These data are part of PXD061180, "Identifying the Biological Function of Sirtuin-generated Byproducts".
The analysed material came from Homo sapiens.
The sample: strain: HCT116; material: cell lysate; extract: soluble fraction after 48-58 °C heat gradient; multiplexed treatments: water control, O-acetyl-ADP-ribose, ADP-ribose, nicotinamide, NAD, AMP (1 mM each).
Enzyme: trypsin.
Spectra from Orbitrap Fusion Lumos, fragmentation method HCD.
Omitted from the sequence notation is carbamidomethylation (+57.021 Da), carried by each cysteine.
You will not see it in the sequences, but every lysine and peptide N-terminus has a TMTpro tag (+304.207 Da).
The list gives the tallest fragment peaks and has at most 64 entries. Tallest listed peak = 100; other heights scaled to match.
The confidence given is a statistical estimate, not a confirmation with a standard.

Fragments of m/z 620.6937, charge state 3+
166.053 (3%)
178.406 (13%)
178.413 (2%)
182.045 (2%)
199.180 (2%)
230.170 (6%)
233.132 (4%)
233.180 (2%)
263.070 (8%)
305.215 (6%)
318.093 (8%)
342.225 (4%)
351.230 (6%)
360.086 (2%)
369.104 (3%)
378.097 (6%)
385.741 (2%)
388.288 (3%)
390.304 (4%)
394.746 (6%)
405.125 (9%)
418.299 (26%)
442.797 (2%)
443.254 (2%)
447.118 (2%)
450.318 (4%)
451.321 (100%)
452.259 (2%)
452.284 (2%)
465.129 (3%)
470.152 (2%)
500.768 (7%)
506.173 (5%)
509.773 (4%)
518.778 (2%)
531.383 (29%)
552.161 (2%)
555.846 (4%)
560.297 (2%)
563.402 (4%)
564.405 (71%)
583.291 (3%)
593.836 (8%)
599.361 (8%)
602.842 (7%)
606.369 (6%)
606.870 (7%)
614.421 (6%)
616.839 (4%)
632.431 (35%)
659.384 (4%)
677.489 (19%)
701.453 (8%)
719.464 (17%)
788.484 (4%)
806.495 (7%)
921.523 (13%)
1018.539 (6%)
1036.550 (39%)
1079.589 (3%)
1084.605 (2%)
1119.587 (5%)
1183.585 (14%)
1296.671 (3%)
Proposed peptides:
  ILTSSDDM[Oxidation]LIK, 99%
PTMs: oxidation on M8 | Molecular formula: C69[13C]14H144N14[15N]4O26S | Theoretical neutral mass: 1859.0571 Da | Matched intensity: 75% | Backbone bonds with an ion: 10 of 10 | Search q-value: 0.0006 | Source protein: Coatomer subunit beta' (COPB2, P35606) | Protein's organism: Homo sapiens | Observed mass: 1859.059 Da | Termini: one end was not made by the enzyme | Stretches of unproven order: none
Identified fragments: 263.070 (internal DM[Oxidation]); 305.215 (intact tag); 318.093 (internal SDD); 378.097 (internal DDM[Oxidation]); 390.304 (a1+); 405.125 (internal SSDD); 418.299 (b1+); 451.321 (y1+); 465.129 (internal SDDM[Oxidation]); 531.383 (b2+); 564.405 (y2+); 599.361 (p-CH4SO+++); 614.421 (b3-H2O+); 632.431 (b3+); 677.489 (y3+); 701.453 (b4-H2O+); 719.464 (b4+); 788.484 (b5-H2O+); 806.495 (b5+); 921.523 (b6+); 1018.539 (b7-H2O+); 1036.550 (b7+); 1119.587 (b8-CH4SO+); 1183.585 (b8+); 1296.671 (b9+)